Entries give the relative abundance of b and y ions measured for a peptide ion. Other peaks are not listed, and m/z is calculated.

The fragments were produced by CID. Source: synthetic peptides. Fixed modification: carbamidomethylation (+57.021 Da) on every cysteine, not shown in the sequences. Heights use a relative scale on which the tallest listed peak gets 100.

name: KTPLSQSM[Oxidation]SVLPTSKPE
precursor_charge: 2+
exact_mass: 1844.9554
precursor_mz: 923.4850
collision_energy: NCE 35
data:
- {mz: 327.203, h: 1, ann: "b3"}
- {mz: 373.208, h: 3, ann: "y3"}
- {mz: 440.287, h: 2, ann: "b4"}
- {mz: 445.226, h: 1, ann: "b8²⁺"}
- {mz: 460.240, h: 3, ann: "y4"}
- {mz: 479.266, h: 1, ann: "y9²⁺"}
- {mz: 488.742, h: 1, ann: "b9²⁺"}
- {mz: 527.319, h: 13, ann: "b5"}
- {mz: 538.276, h: 1, ann: "b10²⁺"}
- {mz: 561.288, h: 1, ann: "y5"}
- {mz: 594.818, h: 1, ann: "b11²⁺"}
- {mz: 596.300, h: 1, ann: "y11²⁺"}
- {mz: 643.345, h: 2, ann: "b12²⁺"}
- {mz: 655.377, h: 3, ann: "b6"}
- {mz: 658.341, h: 57, ann: "y6"}
- {mz: 660.329, h: 2, ann: "y12²⁺"}
- {mz: 693.869, h: 1, ann: "b13²⁺"}
- {mz: 703.845, h: 2, ann: "y13²⁺"}
- {mz: 737.385, h: 3, ann: "b14²⁺"}
- {mz: 742.409, h: 2, ann: "b7"}
- {mz: 760.387, h: 2, ann: "y14²⁺"}
- {mz: 771.425, h: 18, ann: "y7"}
- {mz: 801.432, h: 11, ann: "b15²⁺"}
- {mz: 808.914, h: 46, ann: "y15²⁺"}
- {mz: 849.958, h: 17, ann: "b16²⁺"}
- {mz: 859.438, h: 22, ann: "y16²⁺"}
- {mz: 870.493, h: 4, ann: "y8"}
- {mz: 889.445, h: 4, ann: "b8"}
- {mz: 957.525, h: 5, ann: "y9"}
- {mz: 976.477, h: 1, ann: "b9"}
- {mz: 1075.545, h: 22, ann: "b10"}
- {mz: 1104.561, h: 3, ann: "y10"}
- {mz: 1188.629, h: 100, ann: "b11"}
- {mz: 1191.593, h: 8, ann: "y11"}
- {mz: 1285.682, h: 1, ann: "b12"}
- {mz: 1319.651, h: 2, ann: "y12"}
- {mz: 1386.730, h: 8, ann: "b13"}
- {mz: 1406.683, h: 9, ann: "y13"}
- {mz: 1473.762, h: 8, ann: "b14"}
- {mz: 1519.767, h: 1, ann: "y14"}
- {mz: 1601.857, h: 9, ann: "b15"}
- {mz: 1616.820, h: 7, ann: "y15"}
- {mz: 1698.909, h: 1, ann: "b16"}
- {mz: 1717.868, h: 1, ann: "y16"}

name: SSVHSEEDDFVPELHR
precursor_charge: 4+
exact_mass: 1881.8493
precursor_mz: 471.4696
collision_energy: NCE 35
data:
- {mz: 142.425, h: 1, ann: "y3³⁺"}
- {mz: 156.593, h: 1, ann: "y2²⁺"}
- {mz: 175.071, h: 9, ann: "b2"}
- {mz: 175.119, h: 9, ann: "y1"}
- {mz: 185.440, h: 2, ann: "y4³⁺"}
- {mz: 206.103, h: 1, ann: "b4²⁺"}
- {mz: 213.135, h: 4, ann: "y3²⁺"}
- {mz: 249.619, h: 1, ann: "b5²⁺"}
- {mz: 274.140, h: 1, ann: "b3"}
- {mz: 299.836, h: 3, ann: "y7³⁺"}
- {mz: 312.178, h: 4, ann: "y2"}
- {mz: 314.140, h: 3, ann: "b6²⁺"}
- {mz: 326.182, h: 100, ann: "y5²⁺"}
- {mz: 338.179, h: 3, ann: "y8³⁺"}
- {mz: 375.716, h: 15, ann: "y6²⁺"}
- {mz: 376.521, h: 11, ann: "y9³⁺"}
- {mz: 378.662, h: 11, ann: "b7²⁺"}
- {mz: 411.199, h: 3, ann: "b4"}
- {mz: 425.262, h: 10, ann: "y3"}
- {mz: 436.175, h: 14, ann: "b8²⁺"}
- {mz: 449.251, h: 15, ann: "y7²⁺"}
- {mz: 462.549, h: 27, ann: "y11³⁺"}
- {mz: 491.560, h: 3, ann: "y12³⁺"}
- {mz: 493.689, h: 24, ann: "b9²⁺"}
- {mz: 498.231, h: 1, ann: "b5"}
- {mz: 506.764, h: 20, ann: "y8²⁺"}
- {mz: 537.246, h: 6, ann: "y13³⁺"}
- {mz: 554.305, h: 11, ann: "y4"}
- {mz: 567.223, h: 26, ann: "b10²⁺"}
- {mz: 599.280, h: 12, ann: "y15³⁺"}
- {mz: 616.757, h: 9, ann: "b11²⁺"}
- {mz: 627.273, h: 5, ann: "b6"}
- {mz: 628.799, h: 7, ann: "y10²⁺"}
- {mz: 651.357, h: 74, ann: "y5"}
- {mz: 665.283, h: 1, ann: "b12²⁺"}
- {mz: 693.320, h: 1, ann: "y11²⁺"}
- {mz: 729.805, h: 2, ann: "b13²⁺"}
- {mz: 736.836, h: 2, ann: "y12²⁺"}
- {mz: 750.426, h: 1, ann: "y6"}
- {mz: 756.316, h: 4, ann: "b7"}
- {mz: 786.347, h: 1, ann: "b14²⁺"}
- {mz: 805.366, h: 1, ann: "y13²⁺"}
- {mz: 871.343, h: 2, ann: "b8"}
- {mz: 897.494, h: 1, ann: "y7"}
- {mz: 898.416, h: 1, ann: "y15²⁺"}
- {mz: 986.370, h: 7, ann: "b9"}
- {mz: 1012.521, h: 1, ann: "y8"}
- {mz: 1127.548, h: 1, ann: "y9"}
- {mz: 1133.438, h: 6, ann: "b10"}
- {mz: 1232.507, h: 1, ann: "b11"}

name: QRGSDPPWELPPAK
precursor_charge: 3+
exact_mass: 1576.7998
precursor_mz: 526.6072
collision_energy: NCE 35
data:
- {mz: 147.113, h: 1, ann: "y1"}
- {mz: 158.105, h: 1, ann: "y3²⁺"}
- {mz: 206.631, h: 1, ann: "y4²⁺"}
- {mz: 215.114, h: 1, ann: "b4²⁺"}
- {mz: 218.150, h: 1, ann: "y2"}
- {mz: 263.173, h: 10, ann: "y5²⁺"}
- {mz: 272.627, h: 1, ann: "b5²⁺"}
- {mz: 285.167, h: 2, ann: "b2"}
- {mz: 315.203, h: 6, ann: "y3"}
- {mz: 321.154, h: 8, ann: "b6²⁺"}
- {mz: 327.695, h: 3, ann: "y6²⁺"}
- {mz: 369.680, h: 30, ann: "b7²⁺"}
- {mz: 412.255, h: 71, ann: "y4"}
- {mz: 420.734, h: 1, ann: "y7²⁺"}
- {mz: 429.220, h: 3, ann: "b4"}
- {mz: 462.720, h: 34, ann: "b8²⁺"}
- {mz: 469.261, h: 10, ann: "y8²⁺"}
- {mz: 517.787, h: 77, ann: "y9²⁺"}
- {mz: 527.241, h: 1, ann: "b9²⁺"}
- {mz: 544.247, h: 45, ann: "b5"}
- {mz: 575.301, h: 14, ann: "y10²⁺"}
- {mz: 583.783, h: 100, ann: "b10²⁺"}
- {mz: 618.817, h: 1, ann: "y11²⁺"}
- {mz: 632.309, h: 3, ann: "b11²⁺"}
- {mz: 641.300, h: 13, ann: "b6"}
- {mz: 647.327, h: 2, ann: "y12²⁺"}
- {mz: 654.382, h: 29, ann: "y6"}
- {mz: 680.836, h: 10, ann: "b12²⁺"}
- {mz: 716.354, h: 15, ann: "b13²⁺"}
- {mz: 725.378, h: 3, ann: "y13²⁺"}
- {mz: 738.353, h: 2, ann: "b7"}
- {mz: 840.461, h: 20, ann: "y7"}
- {mz: 924.432, h: 4, ann: "b8"}
- {mz: 937.514, h: 6, ann: "y8"}
- {mz: 1034.567, h: 2, ann: "y9"}
- {mz: 1053.475, h: 1, ann: "b9"}
- {mz: 1149.594, h: 1, ann: "y10"}
- {mz: 1166.559, h: 1, ann: "b10"}
- {mz: 1263.612, h: 1, ann: "b11"}

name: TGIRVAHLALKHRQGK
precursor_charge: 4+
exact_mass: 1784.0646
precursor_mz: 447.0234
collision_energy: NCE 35
data:
- {mz: 147.113, h: 5, ann: "y1"}
- {mz: 159.076, h: 2, ann: "b2"}
- {mz: 163.436, h: 1, ann: "y4³⁺"}
- {mz: 204.134, h: 2, ann: "y2"}
- {mz: 209.122, h: 2, ann: "y5³⁺"}
- {mz: 244.651, h: 3, ann: "y4²⁺"}
- {mz: 264.169, h: 3, ann: "b5²⁺"}
- {mz: 272.160, h: 2, ann: "b3"}
- {mz: 283.508, h: 1, ann: "b8³⁺"}
- {mz: 299.687, h: 4, ann: "b6²⁺"}
- {mz: 307.187, h: 2, ann: "b9³⁺"}
- {mz: 313.180, h: 29, ann: "y5²⁺"}
- {mz: 313.195, h: 29, ann: "y8³⁺"}
- {mz: 332.193, h: 21, ann: "y3"}
- {mz: 350.889, h: 10, ann: "y9³⁺"}
- {mz: 368.217, h: 59, ann: "b7²⁺"}
- {mz: 377.228, h: 11, ann: "y6²⁺"}
- {mz: 387.580, h: 9, ann: "b11³⁺"}
- {mz: 396.576, h: 45, ann: "y10³⁺"}
- {mz: 420.255, h: 21, ann: "y11³⁺"}
- {mz: 424.759, h: 43, ann: "b8²⁺"}
- {mz: 433.267, h: 46, ann: "b12³⁺"}
- {mz: 433.770, h: 46, ann: "y7²⁺"}
- {mz: 453.277, h: 4, ann: "y12³⁺"}
- {mz: 460.277, h: 62, ann: "b9²⁺"}
- {mz: 469.288, h: 61, ann: "y8²⁺"}
- {mz: 485.300, h: 9, ann: "b13³⁺"}
- {mz: 488.294, h: 16, ann: "y4"}
- {mz: 505.311, h: 17, ann: "y13³⁺"}
- {mz: 516.819, h: 69, ann: "b10²⁺"}
- {mz: 525.830, h: 96, ann: "y9²⁺"}
- {mz: 527.330, h: 12, ann: "b5"}
- {mz: 543.006, h: 23, ann: "y14³⁺"}
- {mz: 546.994, h: 46, ann: "b15³⁺"}
- {mz: 562.013, h: 100, ann: "y15³⁺"}
- {mz: 580.867, h: 16, ann: "b11²⁺"}
- {mz: 594.360, h: 18, ann: "y10²⁺"}
- {mz: 598.367, h: 45, ann: "b6"}
- {mz: 625.353, h: 33, ann: "y5"}
- {mz: 629.878, h: 3, ann: "y11²⁺"}
- {mz: 649.396, h: 3, ann: "b12²⁺"}
- {mz: 679.412, h: 3, ann: "y12²⁺"}
- {mz: 727.447, h: 2, ann: "b13²⁺"}
- {mz: 735.426, h: 25, ann: "b7"}
- {mz: 753.448, h: 5, ann: "y6"}
- {mz: 757.463, h: 1, ann: "y13²⁺"}
- {mz: 791.476, h: 1, ann: "b14²⁺"}
- {mz: 842.516, h: 1, ann: "y15²⁺"}
- {mz: 848.510, h: 4, ann: "b8"}
- {mz: 866.532, h: 2, ann: "y7"}
- {mz: 919.547, h: 4, ann: "b9"}
- {mz: 937.569, h: 1, ann: "y8"}
- {mz: 1032.631, h: 2, ann: "b10"}
- {mz: 1050.653, h: 1, ann: "y9"}
- {mz: 1160.726, h: 1, ann: "b11"}

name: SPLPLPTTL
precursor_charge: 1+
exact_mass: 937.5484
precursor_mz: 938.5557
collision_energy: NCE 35
data:
- {mz: 298.176, h: 6, ann: "b3"}
- {mz: 334.197, h: 1, ann: "y3"}
- {mz: 395.229, h: 10, ann: "b4"}
- {mz: 431.250, h: 59, ann: "y4"}
- {mz: 508.313, h: 37, ann: "b5"}
- {mz: 544.334, h: 3, ann: "y5"}
- {mz: 605.366, h: 4, ann: "b6"}
- {mz: 641.387, h: 100, ann: "y6"}
- {mz: 706.413, h: 6, ann: "b7"}
- {mz: 754.471, h: 24, ann: "y7"}
- {mz: 807.461, h: 12, ann: "b8"}
- {mz: 851.524, h: 2, ann: "y8"}

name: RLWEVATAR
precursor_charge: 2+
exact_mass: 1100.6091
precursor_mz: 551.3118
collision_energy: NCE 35
data:
- {mz: 175.119, h: 32, ann: "y1"}
- {mz: 209.624, h: 1, ann: "y4²⁺"}
- {mz: 246.156, h: 6, ann: "y2"}
- {mz: 259.158, h: 1, ann: "y5²⁺"}
- {mz: 270.192, h: 6, ann: "b2"}
- {mz: 293.161, h: 1, ann: "b4²⁺"}
- {mz: 342.695, h: 2, ann: "b5²⁺"}
- {mz: 347.204, h: 6, ann: "y3"}
- {mz: 416.719, h: 1, ann: "y7²⁺"}
- {mz: 418.241, h: 13, ann: "y4"}
- {mz: 428.737, h: 8, ann: "b7²⁺"}
- {mz: 456.272, h: 12, ann: "b3"}
- {mz: 464.256, h: 1, ann: "b8²⁺"}
- {mz: 473.261, h: 3, ann: "y8²⁺"}
- {mz: 517.309, h: 100, ann: "y5"}
- {mz: 585.314, h: 88, ann: "b4"}
- {mz: 646.352, h: 22, ann: "y6"}
- {mz: 684.383, h: 35, ann: "b5"}
- {mz: 755.420, h: 45, ann: "b6"}
- {mz: 832.431, h: 61, ann: "y7"}
- {mz: 856.468, h: 32, ann: "b7"}
- {mz: 927.505, h: 53, ann: "b8"}
- {mz: 945.515, h: 64, ann: "y8"}

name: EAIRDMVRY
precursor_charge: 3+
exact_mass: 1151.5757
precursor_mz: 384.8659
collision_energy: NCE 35
data:
- {mz: 182.081, h: 5, ann: "y1"}
- {mz: 201.087, h: 1, ann: "b2"}
- {mz: 219.129, h: 6, ann: "y3²⁺"}
- {mz: 284.649, h: 3, ann: "y4²⁺"}
- {mz: 293.153, h: 1, ann: "b5²⁺"}
- {mz: 314.171, h: 1, ann: "b3"}
- {mz: 338.182, h: 15, ann: "y2"}
- {mz: 342.163, h: 2, ann: "y5²⁺"}
- {mz: 408.208, h: 1, ann: "b7²⁺"}
- {mz: 420.213, h: 30, ann: "y6²⁺"}
- {mz: 437.251, h: 100, ann: "y3"}
- {mz: 470.272, h: 1, ann: "b4"}
- {mz: 476.755, h: 1, ann: "y7²⁺"}
- {mz: 486.258, h: 2, ann: "b8²⁺"}
- {mz: 512.274, h: 1, ann: "y8²⁺"}
- {mz: 568.291, h: 13, ann: "y4"}
- {mz: 585.299, h: 1, ann: "b5"}
- {mz: 683.318, h: 3, ann: "y5"}
- {mz: 716.340, h: 1, ann: "b6"}

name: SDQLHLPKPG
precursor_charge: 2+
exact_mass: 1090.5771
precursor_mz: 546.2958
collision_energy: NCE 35
data:
- {mz: 173.092, h: 21, ann: "y2"}
- {mz: 203.066, h: 1, ann: "b2"}
- {mz: 256.166, h: 1, ann: "y5²⁺"}
- {mz: 301.187, h: 4, ann: "y3"}
- {mz: 324.695, h: 2, ann: "y6²⁺"}
- {mz: 331.125, h: 7, ann: "b3"}
- {mz: 381.237, h: 1, ann: "y7²⁺"}
- {mz: 396.206, h: 1, ann: "b7²⁺"}
- {mz: 398.240, h: 43, ann: "y4"}
- {mz: 444.209, h: 6, ann: "b4"}
- {mz: 445.266, h: 17, ann: "y8²⁺"}
- {mz: 460.253, h: 5, ann: "b8²⁺"}
- {mz: 502.780, h: 3, ann: "y9²⁺"}
- {mz: 508.780, h: 12, ann: "b9²⁺"}
- {mz: 511.324, h: 30, ann: "y5"}
- {mz: 581.268, h: 29, ann: "b5"}
- {mz: 648.383, h: 26, ann: "y6"}
- {mz: 694.352, h: 100, ann: "b6"}
- {mz: 761.467, h: 8, ann: "y7"}
- {mz: 791.405, h: 6, ann: "b7"}
- {mz: 889.525, h: 1, ann: "y8"}
- {mz: 919.500, h: 34, ann: "b8"}
- {mz: 1016.552, h: 1, ann: "b9"}

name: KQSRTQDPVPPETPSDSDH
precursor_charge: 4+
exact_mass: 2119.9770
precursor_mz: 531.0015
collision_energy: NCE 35
data:
- {mz: 156.077, h: 2, ann: "y1"}
- {mz: 167.436, h: 1, ann: "b4³⁺"}
- {mz: 201.119, h: 1, ann: "b5³⁺"}
- {mz: 237.085, h: 1, ann: "y4²⁺"}
- {mz: 257.161, h: 1, ann: "b2"}
- {mz: 271.104, h: 1, ann: "y2"}
- {mz: 282.147, h: 1, ann: "b7³⁺"}
- {mz: 301.174, h: 1, ann: "b5²⁺"}
- {mz: 314.498, h: 1, ann: "b8³⁺"}
- {mz: 329.127, h: 68, ann: "y6²⁺"}
- {mz: 344.193, h: 1, ann: "b3"}
- {mz: 347.521, h: 1, ann: "b9³⁺"}
- {mz: 358.136, h: 5, ann: "y3"}
- {mz: 365.204, h: 1, ann: "b6²⁺"}
- {mz: 379.651, h: 26, ann: "y7²⁺"}
- {mz: 379.872, h: 26, ann: "b10³⁺"}
- {mz: 412.223, h: 2, ann: "b11³⁺"}
- {mz: 422.717, h: 34, ann: "b7²⁺"}
- {mz: 444.173, h: 1, ann: "y8²⁺"}
- {mz: 455.237, h: 6, ann: "b12³⁺"}
- {mz: 471.244, h: 3, ann: "b8²⁺"}
- {mz: 473.163, h: 11, ann: "y4"}
- {mz: 488.920, h: 21, ann: "b13³⁺"}
- {mz: 492.699, h: 2, ann: "y9²⁺"}
- {mz: 500.294, h: 2, ann: "b4"}
- {mz: 520.778, h: 100, ann: "b9²⁺"}
- {mz: 521.271, h: 100, ann: "b14³⁺"}
- {mz: 541.225, h: 15, ann: "y10²⁺"}
- {mz: 550.281, h: 2, ann: "b15³⁺"}
- {mz: 560.195, h: 12, ann: "y5"}
- {mz: 569.304, h: 8, ann: "b10²⁺"}
- {mz: 593.271, h: 1, ann: "y16³⁺"}
- {mz: 601.342, h: 1, ann: "b5"}
- {mz: 622.282, h: 1, ann: "y17³⁺"}
- {mz: 639.286, h: 4, ann: "y12²⁺"}
- {mz: 655.976, h: 1, ann: "b18³⁺"}
- {mz: 657.247, h: 37, ann: "y6"}
- {mz: 682.352, h: 51, ann: "b12²⁺"}
- {mz: 696.799, h: 1, ann: "y13²⁺"}
- {mz: 729.400, h: 1, ann: "b6"}
- {mz: 732.876, h: 97, ann: "b13²⁺"}
- {mz: 758.295, h: 5, ann: "y7"}
- {mz: 781.402, h: 1, ann: "b14²⁺"}
- {mz: 811.352, h: 1, ann: "y15²⁺"}
- {mz: 824.918, h: 1, ann: "b15²⁺"}
- {mz: 844.427, h: 1, ann: "b7"}
- {mz: 882.432, h: 1, ann: "b16²⁺"}
- {mz: 887.338, h: 1, ann: "y8"}
- {mz: 889.403, h: 1, ann: "y16²⁺"}
- {mz: 941.480, h: 1, ann: "b8"}
- {mz: 983.461, h: 1, ann: "b18²⁺"}
- {mz: 984.391, h: 1, ann: "y9"}
- {mz: 1040.548, h: 1, ann: "b9"}
- {mz: 1081.443, h: 1, ann: "y10"}
- {mz: 1137.601, h: 1, ann: "b10"}
- {mz: 1180.512, h: 1, ann: "y11"}

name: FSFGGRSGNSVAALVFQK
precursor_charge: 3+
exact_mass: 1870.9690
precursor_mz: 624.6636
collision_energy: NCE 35
data:
- {mz: 235.108, h: 9, ann: "b2"}
- {mz: 261.158, h: 1, ann: "y4²⁺"}
- {mz: 275.171, h: 1, ann: "y2"}
- {mz: 317.700, h: 1, ann: "y5²⁺"}
- {mz: 353.218, h: 1, ann: "y6²⁺"}
- {mz: 370.180, h: 1, ann: "b7²⁺"}
- {mz: 382.176, h: 1, ann: "b3"}
- {mz: 388.737, h: 7, ann: "y7²⁺"}
- {mz: 398.690, h: 1, ann: "b8²⁺"}
- {mz: 422.240, h: 17, ann: "y3"}
- {mz: 438.271, h: 3, ann: "y8²⁺"}
- {mz: 439.198, h: 2, ann: "b4"}
- {mz: 455.712, h: 3, ann: "b9²⁺"}
- {mz: 481.787, h: 3, ann: "y9²⁺"}
- {mz: 496.219, h: 1, ann: "b5"}
- {mz: 499.228, h: 9, ann: "b10²⁺"}
- {mz: 521.308, h: 28, ann: "y4"}
- {mz: 538.809, h: 4, ann: "y10²⁺"}
- {mz: 548.762, h: 44, ann: "b11²⁺"}
- {mz: 567.319, h: 4, ann: "y11²⁺"}
- {mz: 584.281, h: 27, ann: "b12²⁺"}
- {mz: 610.835, h: 24, ann: "y12²⁺"}
- {mz: 619.799, h: 1, ann: "b13²⁺"}
- {mz: 634.392, h: 21, ann: "y5"}
- {mz: 652.320, h: 2, ann: "b6"}
- {mz: 676.341, h: 25, ann: "b14²⁺"}
- {mz: 688.886, h: 3, ann: "y13²⁺"}
- {mz: 705.429, h: 35, ann: "y6"}
- {mz: 717.397, h: 14, ann: "y14²⁺"}
- {mz: 725.875, h: 20, ann: "b15²⁺"}
- {mz: 739.352, h: 2, ann: "b7"}
- {mz: 745.907, h: 39, ann: "y15²⁺"}
- {mz: 776.466, h: 90, ann: "y7"}
- {mz: 796.374, h: 1, ann: "b8"}
- {mz: 799.410, h: 6, ann: "b16²⁺"}
- {mz: 819.442, h: 100, ann: "y16²⁺"}
- {mz: 862.958, h: 28, ann: "y17²⁺"}
- {mz: 863.439, h: 28, ann: "b17²⁺"}
- {mz: 875.535, h: 5, ann: "y8"}
- {mz: 910.417, h: 2, ann: "b9"}
- {mz: 962.567, h: 2, ann: "y9"}
- {mz: 997.449, h: 4, ann: "b10"}
- {mz: 1076.610, h: 1, ann: "y10"}
- {mz: 1096.517, h: 3, ann: "b11"}
- {mz: 1133.631, h: 1, ann: "y11"}
- {mz: 1167.554, h: 1, ann: "b12"}
- {mz: 1238.591, h: 1, ann: "b13"}
- {mz: 1351.675, h: 1, ann: "b14"}
- {mz: 1433.786, h: 1, ann: "y14"}

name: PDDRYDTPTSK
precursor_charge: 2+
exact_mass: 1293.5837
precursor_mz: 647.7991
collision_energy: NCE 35
data:
- {mz: 213.087, h: 1, ann: "b2"}
- {mz: 234.145, h: 2, ann: "y2"}
- {mz: 324.143, h: 1, ann: "b5²⁺"}
- {mz: 324.664, h: 1, ann: "y6²⁺"}
- {mz: 328.114, h: 1, ann: "b3"}
- {mz: 335.193, h: 1, ann: "y3"}
- {mz: 406.195, h: 1, ann: "y7²⁺"}
- {mz: 432.180, h: 7, ann: "b7²⁺"}
- {mz: 432.245, h: 7, ann: "y4"}
- {mz: 480.707, h: 1, ann: "b8²⁺"}
- {mz: 484.215, h: 11, ann: "b4"}
- {mz: 484.246, h: 11, ann: "y8²⁺"}
- {mz: 531.230, h: 1, ann: "b9²⁺"}
- {mz: 533.293, h: 31, ann: "y5"}
- {mz: 541.759, h: 100, ann: "y9²⁺"}
- {mz: 574.746, h: 2, ann: "b10²⁺"}
- {mz: 599.273, h: 1, ann: "y10²⁺"}
- {mz: 762.305, h: 32, ann: "b6"}
- {mz: 811.383, h: 1, ann: "y7"}
- {mz: 863.353, h: 7, ann: "b7"}
- {mz: 960.406, h: 1, ann: "b8"}
- {mz: 967.484, h: 2, ann: "y8"}
- {mz: 1061.453, h: 4, ann: "b9"}
- {mz: 1082.511, h: 1, ann: "y9"}
- {mz: 1148.485, h: 3, ann: "b10"}

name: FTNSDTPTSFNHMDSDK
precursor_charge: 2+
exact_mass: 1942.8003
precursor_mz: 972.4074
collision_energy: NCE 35
data:
- {mz: 349.172, h: 8, ann: "y3"}
- {mz: 363.166, h: 1, ann: "b3"}
- {mz: 450.198, h: 2, ann: "b4"}
- {mz: 464.199, h: 7, ann: "y4"}
- {mz: 497.208, h: 1, ann: "y8²⁺"}
- {mz: 565.225, h: 11, ann: "b5"}
- {mz: 591.248, h: 1, ann: "y10²⁺"}
- {mz: 595.239, h: 11, ann: "y5"}
- {mz: 639.775, h: 5, ann: "y11²⁺"}
- {mz: 666.273, h: 10, ann: "b6"}
- {mz: 675.291, h: 1, ann: "b12²⁺"}
- {mz: 690.298, h: 10, ann: "y12²⁺"}
- {mz: 732.298, h: 13, ann: "y6"}
- {mz: 740.812, h: 1, ann: "b13²⁺"}
- {mz: 747.812, h: 1, ann: "y13²⁺"}
- {mz: 763.326, h: 1, ann: "b7"}
- {mz: 791.328, h: 8, ann: "y14²⁺"}
- {mz: 798.325, h: 1, ann: "b14²⁺"}
- {mz: 846.341, h: 21, ann: "y7"}
- {mz: 848.349, h: 24, ann: "y15²⁺"}
- {mz: 864.373, h: 2, ann: "b8"}
- {mz: 899.355, h: 13, ann: "b16²⁺"}
- {mz: 951.405, h: 2, ann: "b9"}
- {mz: 993.409, h: 12, ann: "y8"}
- {mz: 1080.442, h: 21, ann: "y9"}
- {mz: 1098.474, h: 2, ann: "b10"}
- {mz: 1181.489, h: 6, ann: "y10"}
- {mz: 1212.517, h: 2, ann: "b11"}
- {mz: 1278.542, h: 100, ann: "y11"}
- {mz: 1349.576, h: 9, ann: "b12"}
- {mz: 1379.590, h: 41, ann: "y12"}
- {mz: 1480.616, h: 8, ann: "b13"}
- {mz: 1494.617, h: 8, ann: "y13"}
- {mz: 1581.649, h: 6, ann: "y14"}
- {mz: 1595.643, h: 14, ann: "b14"}
- {mz: 1682.675, h: 1, ann: "b15"}
- {mz: 1695.692, h: 2, ann: "y15"}
- {mz: 1797.702, h: 4, ann: "b16"}

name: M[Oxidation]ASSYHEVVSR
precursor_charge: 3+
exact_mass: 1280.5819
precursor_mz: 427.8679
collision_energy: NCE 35
data:
- {mz: 175.119, h: 1, ann: "y1"}
- {mz: 181.113, h: 1, ann: "y3²⁺"}
- {mz: 219.080, h: 14, ann: "b2"}
- {mz: 230.648, h: 1, ann: "y4²⁺"}
- {mz: 262.151, h: 6, ann: "y2"}
- {mz: 295.169, h: 1, ann: "y5²⁺"}
- {mz: 306.112, h: 2, ann: "b3"}
- {mz: 347.137, h: 7, ann: "b6²⁺"}
- {mz: 361.219, h: 13, ann: "y3"}
- {mz: 363.698, h: 5, ann: "y6²⁺"}
- {mz: 393.144, h: 6, ann: "b4"}
- {mz: 411.658, h: 7, ann: "b7²⁺"}
- {mz: 445.230, h: 6, ann: "y7²⁺"}
- {mz: 460.288, h: 9, ann: "y4"}
- {mz: 461.192, h: 4, ann: "b8²⁺"}
- {mz: 488.746, h: 18, ann: "y8²⁺"}
- {mz: 510.726, h: 1, ann: "b9²⁺"}
- {mz: 532.262, h: 100, ann: "y9²⁺"}
- {mz: 556.207, h: 1, ann: "b5"}
- {mz: 567.781, h: 26, ann: "y10²⁺"}
- {mz: 589.330, h: 9, ann: "y5"}
- {mz: 693.266, h: 1, ann: "b6"}
- {mz: 726.389, h: 1, ann: "y6"}
- {mz: 822.309, h: 1, ann: "b7"}
- {mz: 889.453, h: 1, ann: "y7"}
- {mz: 921.377, h: 1, ann: "b8"}
- {mz: 976.485, h: 1, ann: "y8"}